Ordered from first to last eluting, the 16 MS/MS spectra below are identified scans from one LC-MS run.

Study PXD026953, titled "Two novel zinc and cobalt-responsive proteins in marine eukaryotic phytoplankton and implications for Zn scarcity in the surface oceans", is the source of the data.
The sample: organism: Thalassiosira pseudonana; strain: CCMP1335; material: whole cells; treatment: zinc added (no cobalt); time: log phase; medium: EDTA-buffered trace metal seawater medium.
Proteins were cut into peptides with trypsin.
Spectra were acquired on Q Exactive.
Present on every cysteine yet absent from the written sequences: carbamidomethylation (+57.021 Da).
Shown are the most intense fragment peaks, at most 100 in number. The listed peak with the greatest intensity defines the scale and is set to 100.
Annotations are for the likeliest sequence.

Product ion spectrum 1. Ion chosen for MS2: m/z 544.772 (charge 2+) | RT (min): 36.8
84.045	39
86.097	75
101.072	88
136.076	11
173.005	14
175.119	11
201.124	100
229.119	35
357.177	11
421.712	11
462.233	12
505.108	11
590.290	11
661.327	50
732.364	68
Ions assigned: {"y1": 175.119, "y4": 462.233, "y5": 590.290, "y6": 661.327, "y7": 732.364, "b2": 229.119, "b3": 357.177, "y8-H2O++": 421.712, "a2": 201.124, "imm(E-H2O)": 84.045, "imm(L/I)": 86.097, "imm(Q)": 101.072}
Sequences that fit:
#1 DLQAAQESAR	99%
Chemical formula: C43H73N15O18; Cleavages seen: 6 of 9; Protein match: TNase-like domain-containing protein (THAPSDRAFT_20637, B8BT62); Precursor neutral mass: 1087.529 Da

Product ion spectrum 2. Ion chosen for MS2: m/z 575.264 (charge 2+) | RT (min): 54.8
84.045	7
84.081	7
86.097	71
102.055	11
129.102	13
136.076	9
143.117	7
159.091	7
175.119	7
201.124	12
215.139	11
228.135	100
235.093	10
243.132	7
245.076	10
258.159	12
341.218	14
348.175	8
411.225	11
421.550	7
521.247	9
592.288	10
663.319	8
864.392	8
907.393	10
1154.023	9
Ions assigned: {"y1": 175.119, "y4": 521.247, "y5": 592.288, "y6": 663.319, "y8": 907.393, "b2": 243.132, "a1": 102.055, "a2": 215.139, "imm(E-H2O)": 84.045, "imm(L/I)": 86.097}
Sequences that fit:
#1 ELDEAASCVR	99%
Chemical formula: C45H76N14O19S; Cleavages seen: 5 of 9; Protein match: MI domain-containing protein (THAPSDRAFT_264946, B8CGN8); Precursor neutral mass: 1148.513 Da

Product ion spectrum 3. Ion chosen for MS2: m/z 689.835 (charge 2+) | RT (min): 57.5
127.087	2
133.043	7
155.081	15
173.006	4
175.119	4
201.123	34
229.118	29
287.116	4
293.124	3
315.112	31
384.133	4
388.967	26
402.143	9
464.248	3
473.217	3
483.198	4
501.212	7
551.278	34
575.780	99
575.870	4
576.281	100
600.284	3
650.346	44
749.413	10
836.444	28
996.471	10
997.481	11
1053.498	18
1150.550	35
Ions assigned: {"y1": 175.119, "y4": 464.248, "y5": 551.278, "y6": 650.346, "y7": 749.413, "y8": 836.444, "y9": 996.471, "y10": 1053.498, "y11": 1150.550, "y11++": 575.780, "b2": 229.118, "a2": 201.123, "int(PG-CO)": 127.087, "int(PG)": 155.081, "int(PGC)": 315.112, "int(PGCS)": 402.143, "int(PGCSV)": 501.212, "int(PGCSVV)": 600.284, "imm(C(cam))": 133.043, "y11++ isotope": 576.281, "y9 isotope": 997.481}
Sequences that fit:
#1 VEPGCSVVSTSTR	99%
Chemical formula: C55H95N17O22S; Cleavages seen: 9 of 12; Protein match: Aconitate hydratase B (acnB, B8C3V9); Precursor neutral mass: 1377.655 Da

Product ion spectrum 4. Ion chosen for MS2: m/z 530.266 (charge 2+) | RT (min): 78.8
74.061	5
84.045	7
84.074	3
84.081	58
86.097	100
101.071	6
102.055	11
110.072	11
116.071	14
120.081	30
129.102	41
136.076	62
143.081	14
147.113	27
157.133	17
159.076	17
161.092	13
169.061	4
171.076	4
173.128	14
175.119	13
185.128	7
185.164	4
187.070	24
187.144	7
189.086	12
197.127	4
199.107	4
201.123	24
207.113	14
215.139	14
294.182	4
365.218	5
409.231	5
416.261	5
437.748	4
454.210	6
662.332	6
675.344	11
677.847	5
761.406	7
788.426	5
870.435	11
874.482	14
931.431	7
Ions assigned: {"y1": 147.113, "y2": 294.182, "y3": 454.210, "y7": 931.431, "y1-H2O": 129.102, "imm(T)": 74.061, "imm(K-NH3)": 84.081, "imm(F)": 120.081, "imm(Y)": 136.076}
Sequences that fit:
#1 KNTYVCFK	95%
Chemical formula: C48H74N12O13S; Cleavages seen: 4 of 7; Protein match: WSC domain-containing protein (THAPSDRAFT_23684, B8C6H5); Precursor neutral mass: 1058.517 Da

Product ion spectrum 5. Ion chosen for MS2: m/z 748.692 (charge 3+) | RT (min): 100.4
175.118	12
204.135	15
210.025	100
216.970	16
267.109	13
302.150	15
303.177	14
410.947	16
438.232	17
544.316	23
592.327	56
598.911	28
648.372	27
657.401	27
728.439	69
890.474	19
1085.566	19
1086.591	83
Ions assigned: {"y1": 175.118, "y2": 303.177, "y4": 544.316, "y5": 657.401, "y6": 728.439, "y10": 1085.566, "b2": 267.109}
Sequences that fit:
#1 EHGITGNGTYEGDNAALQLQR	90%
Chemical formula: C93H146N30O35; Cleavages seen: 7 of 20; Protein match: Tubulin beta chain (TUB3, B8BRR6); Precursor neutral mass: 2243.054 Da

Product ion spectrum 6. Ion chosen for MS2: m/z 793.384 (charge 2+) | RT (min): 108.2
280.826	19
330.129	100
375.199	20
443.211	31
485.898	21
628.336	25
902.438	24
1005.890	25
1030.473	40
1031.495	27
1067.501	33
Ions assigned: {"y3": 375.199, "y6": 628.336, "y9": 1030.473, "b3": 330.129, "b4": 443.211}
Sequences that fit:
#1 DVDLLNCQGPVAER	90%
Chemical formula: C65H108N20O24S; Cleavages seen: 5 of 13; Protein match: Aldehyde dehydrogenase (ALD2, B5YLY2); Precursor neutral mass: 1584.753 Da

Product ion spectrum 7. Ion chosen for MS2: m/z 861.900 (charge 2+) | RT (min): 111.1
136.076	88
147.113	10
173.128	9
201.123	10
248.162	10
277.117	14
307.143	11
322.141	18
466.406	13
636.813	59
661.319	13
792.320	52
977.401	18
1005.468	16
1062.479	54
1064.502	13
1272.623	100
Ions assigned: {"y1": 147.113, "y2": 248.162, "y9": 1005.468, "y10": 1062.479, "y12": 1272.623, "y12++": 636.813, "b3": 322.141, "b6": 661.319, "imm(Y)": 136.076}
Sequences that fit:
#1 TGYEPLGPNSDSAWTK	90%
Chemical formula: C76H111N19O27; Cleavages seen: 6 of 15; Protein match: Chitin-binding type-3 domain-containing protein (THAPSDRAFT_bd1880, B8LEM7); Precursor neutral mass: 1721.785 Da

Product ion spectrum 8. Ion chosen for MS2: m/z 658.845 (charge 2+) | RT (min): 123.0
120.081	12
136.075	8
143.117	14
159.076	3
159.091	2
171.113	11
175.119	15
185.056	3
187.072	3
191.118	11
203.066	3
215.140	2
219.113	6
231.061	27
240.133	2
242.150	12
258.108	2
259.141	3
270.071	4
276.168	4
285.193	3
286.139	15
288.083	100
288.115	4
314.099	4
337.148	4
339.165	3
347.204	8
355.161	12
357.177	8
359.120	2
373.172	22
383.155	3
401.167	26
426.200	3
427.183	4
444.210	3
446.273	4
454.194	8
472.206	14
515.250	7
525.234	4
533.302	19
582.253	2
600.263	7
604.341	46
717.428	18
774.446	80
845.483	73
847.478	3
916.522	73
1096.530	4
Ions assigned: {"y1": 175.119, "y2": 276.168, "y3": 347.204, "y4": 446.273, "y5": 533.302, "y6": 604.341, "y7": 717.428, "y8": 774.446, "y9": 845.483, "y10": 916.522, "b2": 231.061, "b3": 288.083, "b4": 401.167, "b5": 472.206, "b7": 600.263, "y2-NH3": 259.141, "b3-H2O": 270.071, "b4-H2O": 383.155, "b5-H2O": 454.194, "b6-H2O": 525.234, "b7-H2O": 582.253, "a2": 203.066, "a4": 373.172, "a5": 444.210, "int(GL-CO)": 143.117, "int(AS)": 159.076, "int(GL)": 171.113, "int(GLA)": 242.150, "int(DGL)": 286.139, "int(DGLA)": 357.177}
Sequences that fit:
#1 DDGLAAGIASVATR	99%
Chemical formula: C54H93N17O21; Cleavages seen: 12 of 13; Precursor neutral mass: 1315.675 Da

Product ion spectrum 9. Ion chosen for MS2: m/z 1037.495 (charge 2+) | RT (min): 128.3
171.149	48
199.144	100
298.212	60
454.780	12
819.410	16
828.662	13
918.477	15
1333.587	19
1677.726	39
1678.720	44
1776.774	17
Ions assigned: {"y7": 819.410, "y8": 918.477, "y16": 1776.774, "b2": 199.144, "b3": 298.212, "a2": 171.149}
Sequences that fit:
#1 VVVVDNDDEGNVDLDDLTK	90%
Chemical formula: C86H140N22O37; Cleavages seen: 4 of 18; Protein match: Glycine cleavage system P protein (GDCP, B8BX31); Precursor neutral mass: 2072.975 Da

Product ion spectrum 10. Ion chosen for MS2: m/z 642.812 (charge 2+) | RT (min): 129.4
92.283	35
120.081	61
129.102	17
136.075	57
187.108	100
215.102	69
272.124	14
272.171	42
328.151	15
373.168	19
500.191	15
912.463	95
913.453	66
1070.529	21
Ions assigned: {"y2": 272.171, "y7": 912.463, "y9": 1070.529, "b2": 215.102, "b3": 272.124, "b4": 373.168, "a2": 187.108}
Sequences that fit:
#1 DVGTPDEWIPR	90%
Chemical formula: C57H85N15O19; Cleavages seen: 4 of 10; Protein match: Nitrate reductase (THAPSDRAFT_25299, B8CEC4); Precursor neutral mass: 1283.609 Da

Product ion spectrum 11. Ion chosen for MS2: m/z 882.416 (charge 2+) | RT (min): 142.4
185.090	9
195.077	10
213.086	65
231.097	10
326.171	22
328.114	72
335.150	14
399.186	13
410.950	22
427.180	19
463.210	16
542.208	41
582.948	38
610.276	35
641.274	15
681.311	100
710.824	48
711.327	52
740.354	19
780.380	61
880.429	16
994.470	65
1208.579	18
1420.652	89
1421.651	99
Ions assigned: {"y2": 335.150, "y3": 463.210, "y4": 610.276, "y5": 681.311, "y6": 780.380, "y8": 994.470, "y10": 1208.579, "y12": 1420.652, "y12++": 710.824, "b2": 231.097, "b2-H2O": 213.086, "b3-H2O": 326.171, "int(PDD)": 328.114, "int(PDDV)": 427.180, "int(PDDVD)": 542.208, "int(PDDVDV)": 641.274, "y12++ isotope": 711.327, "y12 isotope": 1421.651}
Sequences that fit:
#1 ETLPDDVDVVAFQCR	99%
Chemical formula: C75H118N20O27S; Cleavages seen: 9 of 14; Protein match: sulfate adenylyltransferase (THAPSDRAFT_1326, B8BQL7); Precursor neutral mass: 1762.817 Da

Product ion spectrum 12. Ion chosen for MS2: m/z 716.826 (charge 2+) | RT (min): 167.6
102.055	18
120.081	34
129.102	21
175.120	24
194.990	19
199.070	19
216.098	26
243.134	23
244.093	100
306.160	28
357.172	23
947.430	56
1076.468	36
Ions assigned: {"y1": 175.120, "y2": 306.160, "y7": 947.430, "y8": 1076.468, "b2": 244.093, "b3": 357.172, "a2": 216.098, "int(EL)": 243.134, "imm(E)": 102.055}
Sequences that fit:
#1 NELESYIYDMR	99%
Chemical formula: C62H93N15O22S; Cleavages seen: 5 of 10; Precursor neutral mass: 1431.637 Da

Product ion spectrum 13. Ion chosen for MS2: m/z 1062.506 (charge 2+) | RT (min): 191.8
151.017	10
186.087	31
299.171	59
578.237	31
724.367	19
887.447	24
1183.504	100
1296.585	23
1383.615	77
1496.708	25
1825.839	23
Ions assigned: {"y5": 578.237, "y10": 1183.504, "y11": 1296.585, "y12": 1383.615, "y13": 1496.708, "y16": 1825.839, "b2": 186.087, "b3": 299.171, "b7-NH3": 724.367}
Sequences that fit:
#1 NAINTNLSIFEDTLGGCER	90%
Chemical formula: C88H142N26O33S; Cleavages seen: 7 of 18; Protein match: Uncharacterized protein (THAPSDRAFT_4819, B8C0D8); Precursor neutral mass: 2122.997 Da

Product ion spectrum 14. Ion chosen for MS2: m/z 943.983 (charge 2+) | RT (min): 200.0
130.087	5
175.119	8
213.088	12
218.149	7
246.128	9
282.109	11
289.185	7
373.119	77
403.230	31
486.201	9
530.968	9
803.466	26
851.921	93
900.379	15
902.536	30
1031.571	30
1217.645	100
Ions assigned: {"y2": 218.149, "y3": 289.185, "y4": 403.230, "y8": 803.466, "y9": 902.536, "y10": 1031.571, "y12": 1217.645, "y16++": 851.921, "y1-NH3": 130.087, "int(PD)": 213.088, "int(PDC)": 373.119, "int(PDCI)": 486.201}
Sequences that fit:
#1 LAPDCIGEEVSTLVNAAK	90%
Chemical formula: C80H135N21O29S; Cleavages seen: 8 of 17; Protein match: Phosphoglycerate kinase (THAPS_270304, B5YN92); Precursor neutral mass: 1885.951 Da

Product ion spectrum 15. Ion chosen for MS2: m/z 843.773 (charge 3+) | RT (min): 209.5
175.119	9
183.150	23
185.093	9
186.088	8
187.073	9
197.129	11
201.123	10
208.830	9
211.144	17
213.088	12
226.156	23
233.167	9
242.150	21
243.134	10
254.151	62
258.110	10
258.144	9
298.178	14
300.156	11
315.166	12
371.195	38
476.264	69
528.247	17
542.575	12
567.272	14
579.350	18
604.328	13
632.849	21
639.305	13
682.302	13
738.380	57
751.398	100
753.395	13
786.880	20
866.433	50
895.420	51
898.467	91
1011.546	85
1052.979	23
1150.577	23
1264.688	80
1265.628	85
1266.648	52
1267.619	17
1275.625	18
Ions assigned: {"y5": 579.350, "y7": 751.398, "y8": 898.467, "y9": 1011.546, "y12": 1264.688, "y12++": 632.849, "b3": 242.150, "b4": 371.195, "b8": 639.305, "b9": 738.380, "b10": 866.433, "b13": 1150.577, "b14": 1265.628, "int(DP-CO)": 185.093, "int(QG)": 186.088, "int(EG)": 187.073, "int(DP)": 213.088, "int(LE)": 243.134, "int(PGV)": 254.151, "int(GLE)": 300.156}
Sequences that fit:
#1 AGLEGPGGVQGNLDPGVLFGDFATIK	90%
Chemical formula: C114H177N29O36; Cleavages seen: 11 of 25; Protein match: Uroporphyrinogen decarboxylase (THAPSDRAFT_270346, B8BTK9); Precursor neutral mass: 2528.297 Da

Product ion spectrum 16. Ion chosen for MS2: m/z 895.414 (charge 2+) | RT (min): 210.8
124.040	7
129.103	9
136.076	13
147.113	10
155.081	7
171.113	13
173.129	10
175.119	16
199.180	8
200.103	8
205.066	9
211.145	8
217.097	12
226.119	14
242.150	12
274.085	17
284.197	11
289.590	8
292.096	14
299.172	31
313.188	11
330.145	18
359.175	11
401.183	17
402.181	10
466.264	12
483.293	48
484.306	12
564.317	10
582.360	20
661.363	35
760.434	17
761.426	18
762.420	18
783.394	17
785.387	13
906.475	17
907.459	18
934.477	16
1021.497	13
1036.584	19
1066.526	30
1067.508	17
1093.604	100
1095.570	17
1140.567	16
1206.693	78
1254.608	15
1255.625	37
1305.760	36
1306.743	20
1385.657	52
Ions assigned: {"y1": 175.119, "y4": 564.317, "y7": 906.475, "y9": 1140.567, "y10": 1254.608, "y11": 1385.657, "b2": 205.066, "b3": 292.096, "b3-H2O": 274.085}
Sequences that fit:
#1 GM[Oxidation]SIMNSFINDIFER	99%
Chemical formula: C77H120N20O25S2; Cleavages seen: 8 of 14; Precursor neutral mass: 1788.813 Da